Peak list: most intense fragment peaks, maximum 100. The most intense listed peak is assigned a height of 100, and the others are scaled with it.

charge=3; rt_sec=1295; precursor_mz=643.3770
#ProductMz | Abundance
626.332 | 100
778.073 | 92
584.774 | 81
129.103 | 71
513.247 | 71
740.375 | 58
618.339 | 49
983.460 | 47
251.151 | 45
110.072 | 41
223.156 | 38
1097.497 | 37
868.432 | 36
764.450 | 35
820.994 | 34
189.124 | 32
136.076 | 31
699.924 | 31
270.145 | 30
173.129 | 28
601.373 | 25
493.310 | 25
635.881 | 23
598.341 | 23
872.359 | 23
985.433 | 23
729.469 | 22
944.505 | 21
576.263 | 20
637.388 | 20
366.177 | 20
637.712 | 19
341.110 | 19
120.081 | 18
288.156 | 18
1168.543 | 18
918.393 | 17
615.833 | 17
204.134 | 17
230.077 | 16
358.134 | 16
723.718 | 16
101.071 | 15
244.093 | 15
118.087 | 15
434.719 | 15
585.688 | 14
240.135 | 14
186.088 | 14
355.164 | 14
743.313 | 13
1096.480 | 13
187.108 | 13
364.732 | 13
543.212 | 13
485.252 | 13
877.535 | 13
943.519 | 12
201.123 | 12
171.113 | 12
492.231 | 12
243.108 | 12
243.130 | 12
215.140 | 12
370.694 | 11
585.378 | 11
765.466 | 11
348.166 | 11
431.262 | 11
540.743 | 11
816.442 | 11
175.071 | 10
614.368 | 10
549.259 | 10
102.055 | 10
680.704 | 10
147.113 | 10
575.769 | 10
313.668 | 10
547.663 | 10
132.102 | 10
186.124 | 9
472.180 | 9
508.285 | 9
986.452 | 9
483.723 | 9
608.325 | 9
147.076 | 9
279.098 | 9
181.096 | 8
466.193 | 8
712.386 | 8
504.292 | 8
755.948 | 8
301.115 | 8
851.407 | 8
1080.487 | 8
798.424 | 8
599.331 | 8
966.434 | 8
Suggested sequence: SSLLEKGLDGAKKAVGGLGK (prob. 99%)
Modified residues: none; Chemical formula: C84H150N24O27; Precursor error: -0.5 ppm; Backbone bonds with an ion: 12 of 19; Protein: Dermcidin (DCD, P81605); Precursor neutral mass: 1927.109 Da; Stretches of unproven order: G7-D9, G10-K12, A14-V15, G16-L18
Identified fragments: imm. E (102.055) | y1-H2O (129.103) | a2 (147.076) | y1 (147.113) | b2 (175.071) | y2-H2O (186.124) | y2-NH3 (187.108) | y2 (204.134) | b3-H2O (270.145) | b3 (288.156) | y5 (431.262) | y11++ (493.310) | y17+++ (547.663) | y7 (601.373) | y19+++ (614.368) | y14++ (635.881) | precursor-NH3+++ (637.712) | y15++ (699.924) | y8 (729.469) | y16-NH3++ (755.948) | y16++ (764.450) | y17++ (820.994) | y18++ (877.535) | b9 (943.519)

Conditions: The sample under study is from Homo sapiens. Conditions of this sample: material: sperm; extract: acid-extracted protamines, gel bands of protamine 1 and 2. Protein digestion was performed with trypsin. These spectra were measured on Orbitrap Fusion Lumos.